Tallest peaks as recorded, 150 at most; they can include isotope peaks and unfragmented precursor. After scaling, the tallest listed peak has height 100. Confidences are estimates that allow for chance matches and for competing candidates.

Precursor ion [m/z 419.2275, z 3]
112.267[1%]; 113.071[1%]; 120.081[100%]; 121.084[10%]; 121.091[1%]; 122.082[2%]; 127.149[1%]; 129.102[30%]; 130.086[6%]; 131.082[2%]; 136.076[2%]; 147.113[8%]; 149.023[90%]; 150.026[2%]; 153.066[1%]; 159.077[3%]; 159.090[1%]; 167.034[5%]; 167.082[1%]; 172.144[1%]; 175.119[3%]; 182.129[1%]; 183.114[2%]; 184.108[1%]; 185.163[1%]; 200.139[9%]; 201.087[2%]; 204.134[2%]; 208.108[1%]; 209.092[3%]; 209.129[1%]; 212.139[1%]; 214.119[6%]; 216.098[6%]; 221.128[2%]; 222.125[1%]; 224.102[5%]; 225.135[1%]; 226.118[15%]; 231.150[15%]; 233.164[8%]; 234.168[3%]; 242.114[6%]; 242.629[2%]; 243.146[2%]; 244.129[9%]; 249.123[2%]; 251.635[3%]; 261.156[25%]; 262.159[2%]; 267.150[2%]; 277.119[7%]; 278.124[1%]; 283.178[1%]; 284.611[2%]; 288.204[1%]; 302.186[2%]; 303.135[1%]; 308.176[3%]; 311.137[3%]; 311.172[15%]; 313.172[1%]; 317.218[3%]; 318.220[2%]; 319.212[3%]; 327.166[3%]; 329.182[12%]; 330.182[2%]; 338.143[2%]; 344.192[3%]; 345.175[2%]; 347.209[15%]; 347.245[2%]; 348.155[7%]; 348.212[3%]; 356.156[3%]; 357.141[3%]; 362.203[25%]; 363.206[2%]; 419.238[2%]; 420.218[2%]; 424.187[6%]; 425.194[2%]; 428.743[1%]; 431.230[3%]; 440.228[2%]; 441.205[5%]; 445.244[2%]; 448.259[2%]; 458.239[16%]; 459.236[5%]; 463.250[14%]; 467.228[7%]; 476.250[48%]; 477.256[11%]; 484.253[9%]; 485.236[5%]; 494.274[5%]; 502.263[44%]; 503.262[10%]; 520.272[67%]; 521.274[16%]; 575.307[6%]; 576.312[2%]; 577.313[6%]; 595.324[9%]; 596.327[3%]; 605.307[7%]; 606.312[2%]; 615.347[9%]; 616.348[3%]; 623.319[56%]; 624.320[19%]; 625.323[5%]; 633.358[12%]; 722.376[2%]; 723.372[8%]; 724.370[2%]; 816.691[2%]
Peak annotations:
immonium F: 120.081
immonium F M+1: 121.084
y1-H2O: 129.102
y1-NH3: 130.086
y2++: 131.082
y1: 147.113
int. GT: 159.077
a2: 172.144
b2-H2O: 182.129
b2-NH3: 183.114
b2: 200.139
int. AQ(+0.98): 201.087
int. TN: 216.098
y2-H2O: 243.146
y2-NH3: 244.129
int. Q(+0.98)F-CO: 249.123
y5-H2O++: 251.635
y2: 261.156
y2 M+1: 262.159
int. Q(+0.98)F: 277.119
int. Q(+0.98)F M+1: 278.124
y6-H2O++: 308.176
b3-H2O: 311.172
b3: 329.182
b3 M+1: 330.182
y3-H2O: 344.192
y3-NH3: 345.175
int. AQ(+0.98)F: 348.155
y3: 362.203
y3 M+1: 363.206
int. Q(+0.98)FF: 424.187
int. Q(+0.98)FF M+1: 425.194
y4-H2O: 445.244
a4: 448.259
b4-H2O: 458.239
y4: 463.250
b4: 476.250
b4 M+1: 477.256
y5-H2O: 502.263
y5-H2O M+1: 503.262
y5: 520.272
y5 M+1: 521.274
a5: 595.324
a5 M+1: 596.327
b5-H2O: 605.307
b5-H2O M+1: 606.312
y6-H2O: 615.347
y6-H2O M+1: 616.348
b5: 623.319
b5 M+1: 624.320
b5 M+2: 625.323
y6: 633.358
Proposed peptides: {"KAQ(+0.98)FFLGTTNK": "99%"}
PTMs: deamidation on Q3
Matched intensity: 68%
Bonds covered: 9 of 10
From protein: Armadillo repeat-containing protein 1 (ARMC1, Q9NVT9)
Organism: Homo sapiens
Neutral mass: 1254.661 Da
Stretches of unproven order: K1-A2

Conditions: Taxon: Homo sapiens. The enzyme used for digestion was trypsin. The fragmentation method was HCD.